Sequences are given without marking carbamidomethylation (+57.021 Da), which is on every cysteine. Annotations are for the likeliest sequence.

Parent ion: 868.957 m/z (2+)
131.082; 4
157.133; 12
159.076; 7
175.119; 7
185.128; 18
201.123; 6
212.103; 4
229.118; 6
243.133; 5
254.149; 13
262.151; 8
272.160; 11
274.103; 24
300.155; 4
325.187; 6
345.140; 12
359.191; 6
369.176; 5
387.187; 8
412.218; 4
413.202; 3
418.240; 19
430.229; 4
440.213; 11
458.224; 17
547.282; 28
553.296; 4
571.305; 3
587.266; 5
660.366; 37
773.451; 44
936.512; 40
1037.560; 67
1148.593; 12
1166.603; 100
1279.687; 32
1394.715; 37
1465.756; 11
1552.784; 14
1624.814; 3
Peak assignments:
m/z 175.119: y1
m/z 262.151: y2
m/z 418.240: y3
m/z 547.282: y4
m/z 660.366: y5
m/z 773.451: y6
m/z 936.512: y7
m/z 1037.560: y8
m/z 1166.603: y9
m/z 1279.687: y10
m/z 1394.715: y11
m/z 1465.756: y12
m/z 1552.784: y13
m/z 185.128: b2
m/z 272.160: b3
m/z 458.224: b5
m/z 571.305: b6
m/z 1148.593: y9-H2O
m/z 254.149: b3-H2O
m/z 325.187: b4-H2O
m/z 440.213: b5-H2O
m/z 553.296: b6-H2O
m/z 157.133: a2
m/z 430.229: a5
m/z 131.082: int(AS-CO)
m/z 159.076: int(AS)
m/z 201.123: int(DI-CO)
m/z 229.118: int(DI)
m/z 243.133: int(IE)
m/z 274.103: int(SAD)
m/z 300.155: int(ADI)
m/z 345.140: int(ASAD)
m/z 387.187: int(SADI)
Candidate: LASADIETYLLEK[Formyl]SR
Confidence in the match: very likely, 90%
Runners-up: none found
PTMs: formylation on K13 | Cleavages seen: 13 of 14 | Precursor neutral mass: 1735.899 Da

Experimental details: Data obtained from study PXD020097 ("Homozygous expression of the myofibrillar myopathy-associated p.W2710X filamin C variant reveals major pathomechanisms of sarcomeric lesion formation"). Sample from Mus musculus. Experimental condition: material: soleus muscle fiber sarcoplasm, laser-microdissected; extract: tryptic digest. enzyme=trypsin. The measurements were made on Q Exactive.